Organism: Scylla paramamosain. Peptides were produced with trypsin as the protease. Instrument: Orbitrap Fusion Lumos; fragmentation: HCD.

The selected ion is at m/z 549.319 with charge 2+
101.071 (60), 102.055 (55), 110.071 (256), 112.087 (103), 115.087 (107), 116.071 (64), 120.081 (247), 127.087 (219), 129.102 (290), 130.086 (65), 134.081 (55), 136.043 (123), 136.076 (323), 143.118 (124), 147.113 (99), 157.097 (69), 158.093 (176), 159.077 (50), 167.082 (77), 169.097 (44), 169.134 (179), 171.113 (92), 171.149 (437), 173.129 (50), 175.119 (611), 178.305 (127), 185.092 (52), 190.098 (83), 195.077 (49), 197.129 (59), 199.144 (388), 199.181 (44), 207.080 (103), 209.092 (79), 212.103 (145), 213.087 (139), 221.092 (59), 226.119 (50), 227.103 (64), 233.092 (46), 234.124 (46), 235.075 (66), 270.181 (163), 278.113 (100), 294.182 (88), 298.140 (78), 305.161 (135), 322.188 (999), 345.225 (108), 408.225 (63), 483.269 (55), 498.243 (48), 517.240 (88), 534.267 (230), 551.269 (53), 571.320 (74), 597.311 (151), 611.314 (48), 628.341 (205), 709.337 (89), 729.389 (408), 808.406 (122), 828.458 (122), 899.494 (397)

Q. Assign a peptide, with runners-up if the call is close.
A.
1) VVAVTGPEAVR (near certain)

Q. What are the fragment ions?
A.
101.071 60 ?
102.055 55 immonium E
110.071 256 ?
112.087 103 immonium R-NH3
115.087 107 ?
116.071 64 ?
120.081 247 ?
127.087 219 ?
129.102 290 ?
130.086 65 ?
134.081 55 ?
136.043 123 ?
136.076 323 ?
143.118 124 ?
147.113 99 ?
157.097 69 ?
158.093 176 y1-NH3
159.077 50 ?
167.082 77 ?
169.097 44 ?
169.134 179 ?
171.113 92 ?
171.149 437 a2
173.129 50 ?
175.119 611 y1
178.305 127 ?
185.092 52 ?
190.098 83 ?
195.077 49 ?
197.129 59 ?
199.144 388 b2
199.181 44 ?
207.080 103 ?
209.092 79 ?
212.103 145 ?
213.087 139 ?
221.092 59 ?
226.119 50 ?
227.103 64 ?
233.092 46 ?
234.124 46 ?
235.075 66 ?
270.181 163 b3
278.113 100 ?
294.182 88 ?
298.140 78 int PEA
305.161 135 ?
322.188 999 ?
345.225 108 y3
408.225 63 ?
483.269 55 ?
498.243 48 ?
517.240 88 ?
534.267 230 ?
551.269 53 ?
571.320 74 y5
597.311 151 ?
611.314 48 y6-NH3
628.341 205 y6
709.337 89 ?
729.389 408 y7
808.406 122 ?
828.458 122 y8
899.494 397 y9

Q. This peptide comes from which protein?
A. Alanine--tRNA ligase (O3P69_010690, A0AAW0TF76), residues 772 to 782.

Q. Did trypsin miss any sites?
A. No.

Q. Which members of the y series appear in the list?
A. y1, y3, y5, y6, y7, y8 and y9.